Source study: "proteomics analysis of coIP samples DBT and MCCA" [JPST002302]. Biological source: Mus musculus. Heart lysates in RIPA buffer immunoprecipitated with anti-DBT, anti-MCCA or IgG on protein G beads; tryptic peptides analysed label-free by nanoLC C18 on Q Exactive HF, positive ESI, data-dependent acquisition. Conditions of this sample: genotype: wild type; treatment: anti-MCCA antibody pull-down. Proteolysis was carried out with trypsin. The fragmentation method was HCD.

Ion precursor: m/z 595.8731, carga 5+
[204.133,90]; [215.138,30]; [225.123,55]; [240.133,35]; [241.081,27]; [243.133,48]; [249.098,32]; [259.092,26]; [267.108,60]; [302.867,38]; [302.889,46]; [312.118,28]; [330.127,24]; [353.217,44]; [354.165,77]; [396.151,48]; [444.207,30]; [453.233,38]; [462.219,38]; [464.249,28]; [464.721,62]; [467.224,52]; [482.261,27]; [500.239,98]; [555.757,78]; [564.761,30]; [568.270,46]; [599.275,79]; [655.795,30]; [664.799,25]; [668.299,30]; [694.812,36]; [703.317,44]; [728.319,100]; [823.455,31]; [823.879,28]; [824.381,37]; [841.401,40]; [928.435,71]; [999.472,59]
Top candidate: QVEQEKC[Trioxidation]ELQAALEEAEASLEHEEGK
Reliability: doubtful, 20%
Could also be: QVEQEKC[Trioxidation]EIQAALEEAEASLEHEEGK - doubtful, 20%
I/L variants: identical fragment masses.
Precursor neutral mass: 2974.329 Da
Annotation, taking the likeliest candidate:
y6	728.319
y9^2+	500.239
y2	204.133
y5	599.275
y10-18^2+	555.757
y8	928.435
y8^2+	464.721
internal EH	267.108
y9	999.472
internal EL-18	225.123
b4-18	467.224
internal EHE	396.151
internal EL	243.133
b12^2+	703.317
y7	841.401
y4	462.219
b14^2+	824.381
internal EH-18	249.098
internal EL-28	215.138
y10^2+	564.761
y12-18^2+	655.795
y4-18	444.207
internal EEA-18	312.118
internal EE-18	241.081
internal EE	259.092
y12^2+	664.799
internal EEA	330.127